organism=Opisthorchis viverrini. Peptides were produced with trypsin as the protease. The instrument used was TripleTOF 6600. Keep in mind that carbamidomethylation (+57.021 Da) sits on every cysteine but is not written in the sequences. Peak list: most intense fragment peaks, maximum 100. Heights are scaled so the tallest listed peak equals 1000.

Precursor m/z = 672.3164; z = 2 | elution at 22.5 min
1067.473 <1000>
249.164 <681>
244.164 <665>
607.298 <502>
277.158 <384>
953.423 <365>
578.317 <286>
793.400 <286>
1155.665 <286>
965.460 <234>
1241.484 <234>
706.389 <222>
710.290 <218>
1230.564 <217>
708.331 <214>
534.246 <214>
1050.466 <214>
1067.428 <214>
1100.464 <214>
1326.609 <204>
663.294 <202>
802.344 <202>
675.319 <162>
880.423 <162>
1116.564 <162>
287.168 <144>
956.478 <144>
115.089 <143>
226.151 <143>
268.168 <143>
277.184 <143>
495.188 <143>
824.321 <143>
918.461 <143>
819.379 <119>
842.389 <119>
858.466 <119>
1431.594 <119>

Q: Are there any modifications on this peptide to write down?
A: Negative.

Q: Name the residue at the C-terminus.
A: K, that is, lysine.

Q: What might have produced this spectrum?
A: LYNCSVTFDPK, secure

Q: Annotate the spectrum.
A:
m/z 244.164: y2 +PK
m/z 607.298: y5 +TFD
m/z 706.389: y6 +V
m/z 793.400: y7 +S
m/z 953.423: y8 +C
m/z 1067.473: y9 +N
m/z 534.246: y9²⁺
m/z 1230.564: y10 +Y
m/z 277.158: b2 +LY
m/z 1100.464: b9
m/z 226.151: y2-H2O
m/z 1050.466: y9-NH3
m/z 249.164: a2
m/z 663.294: precursor-H2O²⁺

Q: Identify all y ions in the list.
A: y2, y5, y6, y7, y8, y9 and y10.

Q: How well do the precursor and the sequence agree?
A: The calculated m/z is 672.3186, so the error is -3.3 ppm.